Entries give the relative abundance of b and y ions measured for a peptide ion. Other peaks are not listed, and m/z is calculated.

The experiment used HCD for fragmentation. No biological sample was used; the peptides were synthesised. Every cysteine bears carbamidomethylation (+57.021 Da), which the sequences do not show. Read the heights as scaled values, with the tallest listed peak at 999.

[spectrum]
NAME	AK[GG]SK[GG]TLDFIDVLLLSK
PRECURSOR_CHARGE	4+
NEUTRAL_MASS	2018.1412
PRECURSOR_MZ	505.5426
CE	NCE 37
         m/z      rel_int   Annotation
--------------------------------------
     147.113          370          y1+
     230.660           50         y4++
     234.145          989          y2+
     287.202           20         y5++
     314.182          190          b2+
     347.229          859          y3+
     401.214           90          b3+
     460.313          999          y4+
     486.759          120         b7++
     560.293          210         b8++
     569.329           30       y14+++
     573.397          599          y5+
     616.835           20         b9++
     643.352          100          b4+
     672.465          180          y6+
     674.349          140        b10++
     744.400          100          b5+
     787.492          450          y7+
     857.484          150          b6+
     900.576           30          y8+
     972.511          210          b7+
    1119.579          130          b8+
    1347.690           40         b10+

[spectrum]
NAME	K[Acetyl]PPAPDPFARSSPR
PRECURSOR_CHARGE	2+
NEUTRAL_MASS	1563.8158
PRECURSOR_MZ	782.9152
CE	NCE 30
         m/z      rel_int   Annotation
--------------------------------------
     175.119           20          y1+
     268.166          130          b2+
     272.172           20          y2+
     365.218           80          b3+
     436.255          270          b4+
     446.236           20          y4+
     459.251          939         y8++
     565.291           20        y10++
     648.335          519          b6+
     649.336          320        y12++
     697.862          390        y13++
     917.495          999          y8+
    1129.575          110         y10+
    1297.665          120         y12+

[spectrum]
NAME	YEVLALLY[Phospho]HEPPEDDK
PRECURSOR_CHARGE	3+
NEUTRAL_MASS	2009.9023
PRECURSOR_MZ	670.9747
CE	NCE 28
         m/z      rel_int   Annotation
--------------------------------------
     147.113          100          y1+
     262.140          140          y2+
     293.113          669          b2+
     377.167           30          y3+
     392.182          160          b3+
     603.262           40          y5+
     605.227           80         y9++
     661.769          180        y10++
     700.315          390          y6+
     718.311          340        y11++
     753.829          539        y12++
     810.371          629        y13++
     829.357           30          y7+
     859.905          999        y14++
     924.427          190        y15++
     966.416           80          y8+
    1209.446           40          y9+
    1322.530           50         y10+

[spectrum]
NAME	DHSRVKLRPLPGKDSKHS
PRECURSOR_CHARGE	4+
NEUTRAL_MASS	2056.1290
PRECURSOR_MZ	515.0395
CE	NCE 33
         m/z      rel_int   Annotation
--------------------------------------
     106.050          166          y1+
     243.109          555          y2+
     253.093          166          b2+
     287.135          111         y5++
     401.575           55       b10+++
     433.926           55       b11+++
     458.236          166          y4+
     495.632          444       b13+++
     496.791           55         b8++
     533.974          278       b14+++
     562.985          111       b15+++
     573.263          333          y5+
     601.859          333        b10++
     602.355          444       y16+++
     605.683          999       b16+++
     651.369          111       b17+++
     678.897          389        b12++
     742.944          166        b13++
     800.458          111        b14++

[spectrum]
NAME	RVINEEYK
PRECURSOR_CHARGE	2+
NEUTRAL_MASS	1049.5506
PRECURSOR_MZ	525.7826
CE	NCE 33
         m/z      rel_int   Annotation
--------------------------------------
     147.113          340          y1+
     256.177           30          b2+
     306.677           10         b5++
     310.176          430          y2+
     369.261           70          b3+
     439.219           30          y3+
     483.304          110          b4+
     568.261           20          y4+
     612.346          400          b5+
     682.304           20          y5+
     741.389          999          b6+
     795.388           20          y6+
     894.457           20          y7+
     904.452          270          b7+

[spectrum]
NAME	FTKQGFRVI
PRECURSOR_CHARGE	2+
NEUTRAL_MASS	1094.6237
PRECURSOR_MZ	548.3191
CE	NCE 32
         m/z      rel_int   Annotation
--------------------------------------
     132.102           30          y1+
     231.170           20          y2+
     249.123          110          b2+
     360.214           10         y6++
     377.218           40          b3+
     387.271           50          y3+
     424.261          440         y7++
     433.238           40         b7++
     474.785          250         y8++
     482.772           40         b8++
     505.277          120          b4+
     534.340           60          y4+
     591.361          739          y5+
     719.420          999          y6+
     847.515          440          y7+
     865.468           20          b7+
     948.562           90          y8+

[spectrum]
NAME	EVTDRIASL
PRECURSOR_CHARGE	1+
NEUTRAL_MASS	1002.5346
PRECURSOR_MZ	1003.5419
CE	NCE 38
         m/z      rel_int   Annotation
--------------------------------------
     219.134          130          y2+
     229.118          280          b2+
     330.166          140          b3+
     559.356          999          y5+
     601.294          709          b5+
     674.383          110          y6+
     785.415          150          b7+
     872.447          500          b8+
     874.499          270          y8+

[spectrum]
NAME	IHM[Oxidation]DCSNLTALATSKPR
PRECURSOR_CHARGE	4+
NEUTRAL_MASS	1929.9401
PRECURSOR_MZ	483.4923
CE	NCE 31
         m/z      rel_int   Annotation
--------------------------------------
     175.119           50          y1+
     244.153           30         y4++
     251.150          250          b2+
     257.110           70         b4++
     272.172          190          y2+
     294.677          140         y5++
     315.522           20        y9+++
     330.195          260         y6++
     337.125           50         b5++
     380.641           40         b6++
     386.737          370         y7++
     398.186           80          b3+
     400.267           70          y3+
     422.256          609         y8++
     437.663           60         b7++
     472.780          609         y9++
     487.299          280          y4+
     494.205           50         b8++
     513.213          260          b4+
     529.322          230        y10++
     586.343           80        y11++
     588.346          669          y5+
     629.859           20        y12++
     659.383          999          y6+
     673.243          180          b5+
     760.275           70          b6+
     772.468          350          y7+
     843.505          220          y8+
     874.318          240          b7+
     944.552          100          y9+
     987.402           30          b8+